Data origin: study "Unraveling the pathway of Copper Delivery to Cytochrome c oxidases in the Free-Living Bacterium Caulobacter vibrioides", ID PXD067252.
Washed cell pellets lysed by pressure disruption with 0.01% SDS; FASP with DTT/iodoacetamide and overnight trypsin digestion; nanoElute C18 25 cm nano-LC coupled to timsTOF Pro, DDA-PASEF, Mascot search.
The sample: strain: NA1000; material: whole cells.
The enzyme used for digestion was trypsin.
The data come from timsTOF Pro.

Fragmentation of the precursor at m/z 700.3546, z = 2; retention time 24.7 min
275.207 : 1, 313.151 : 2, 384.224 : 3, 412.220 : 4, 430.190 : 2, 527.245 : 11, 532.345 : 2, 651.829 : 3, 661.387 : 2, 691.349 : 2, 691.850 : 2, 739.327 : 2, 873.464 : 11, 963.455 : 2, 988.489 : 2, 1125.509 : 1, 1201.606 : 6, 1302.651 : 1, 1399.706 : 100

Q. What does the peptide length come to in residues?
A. 14 residues in total.

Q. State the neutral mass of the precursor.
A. It is 1398.695 Da, since (m/z − 1.00728) × 2 gives that value.

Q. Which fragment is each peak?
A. y2 275.207 | y5 532.345 | y6 661.387 | y8 873.464 | y9 988.489 | y12 1201.606 | y13 1302.651 | y13++ 651.829 | b4 313.151 | b5 412.220 | b6 527.245 | b8 739.327 | b12 1125.509 | a5 384.224 | p-H2O++ 691.349 | p-NH3++ 691.850 | p 1399.706

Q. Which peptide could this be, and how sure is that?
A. PTGGVDPDEASVKK
Probability: 0.99

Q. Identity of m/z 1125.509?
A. Peak m/z 1125.509 -> b12: the first 12 residues (PTGGVDPDEASV), charge 1+.

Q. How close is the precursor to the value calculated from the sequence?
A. -3.2 ppm, based on a calculated m/z of 700.3568.

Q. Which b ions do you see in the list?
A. b4, b5, b6, b8 and b12.